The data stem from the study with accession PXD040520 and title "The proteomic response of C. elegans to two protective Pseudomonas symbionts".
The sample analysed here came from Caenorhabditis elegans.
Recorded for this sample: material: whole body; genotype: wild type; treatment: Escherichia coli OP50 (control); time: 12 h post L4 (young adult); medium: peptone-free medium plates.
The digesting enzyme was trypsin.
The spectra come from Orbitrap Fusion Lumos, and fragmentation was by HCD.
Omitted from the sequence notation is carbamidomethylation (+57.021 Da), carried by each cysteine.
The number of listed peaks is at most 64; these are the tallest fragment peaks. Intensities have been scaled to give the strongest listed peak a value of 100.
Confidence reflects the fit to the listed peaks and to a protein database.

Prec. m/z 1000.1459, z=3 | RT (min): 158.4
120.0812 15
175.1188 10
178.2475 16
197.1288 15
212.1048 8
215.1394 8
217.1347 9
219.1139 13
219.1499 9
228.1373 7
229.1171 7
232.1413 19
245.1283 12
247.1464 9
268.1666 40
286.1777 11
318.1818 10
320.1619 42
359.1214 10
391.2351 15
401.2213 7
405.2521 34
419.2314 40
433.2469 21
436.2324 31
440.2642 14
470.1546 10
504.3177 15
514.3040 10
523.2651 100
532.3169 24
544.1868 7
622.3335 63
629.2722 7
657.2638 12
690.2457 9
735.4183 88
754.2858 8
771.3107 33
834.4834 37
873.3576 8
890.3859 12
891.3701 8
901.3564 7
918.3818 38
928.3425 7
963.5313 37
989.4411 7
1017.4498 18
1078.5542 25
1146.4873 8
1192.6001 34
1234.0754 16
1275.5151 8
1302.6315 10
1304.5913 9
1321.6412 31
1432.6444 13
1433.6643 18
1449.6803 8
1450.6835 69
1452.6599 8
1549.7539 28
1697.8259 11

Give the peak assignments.
| m/z | ion |
|---|---|
| 523.2651 | y5 |
| 735.4183 | y7 |
| 1450.6835 | y13 |
| 622.3335 | y6 |
| 320.1619 | int TAF |
| 419.2314 | int TAFV |
| 268.1666 | b3-H2O |
| 834.4834 | y8 |
| 963.5313 | y9 |
| 1192.6001 | y11 |
| 405.2521 | a4 |
| 436.2324 | y4 |
| 1321.6412 | y12 |
| 1549.7539 | y14 |
| 1078.5542 | y10 |
| 532.3169 | b5 |
| 433.2469 | b4 |
| 232.1413 | y2 |
| 1433.6643 | y13-NH3 |
| 1234.0754 | y22++ |
| 197.1288 | b2-H2O |
| 120.0812 | imm(F) |
| 504.3177 | a5 |
| 219.1139 | int AF |
| 286.1777 | b3 |
| 175.1188 | y1 |
| 514.3040 | b5-H2O |
| 318.1818 | int AFV |
| 1302.6315 | b12 |
| 359.1214 | int END |
| 247.1464 | int FV |
| 219.1499 | int FV-CO |
| 215.1394 | b2 |
| 1449.6803 | b13 |
| 212.1048 | int PN |
| 228.1373 | int LN |
| 544.1868 | int PNDGC |
| 229.1171 | int VE |

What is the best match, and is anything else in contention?
ITAFVPNDGCLNFVEENDEVLVSGFGR (0.99)

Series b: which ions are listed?
b2, b3, b4, b5, b12 and b13.

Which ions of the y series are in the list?
y1, y2, y4, y5, y6, y7, y8, y9, y10, y11, y12, y13, y14 and y22.

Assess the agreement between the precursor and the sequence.
Calc. m/z 1000.1466, error -0.7 ppm.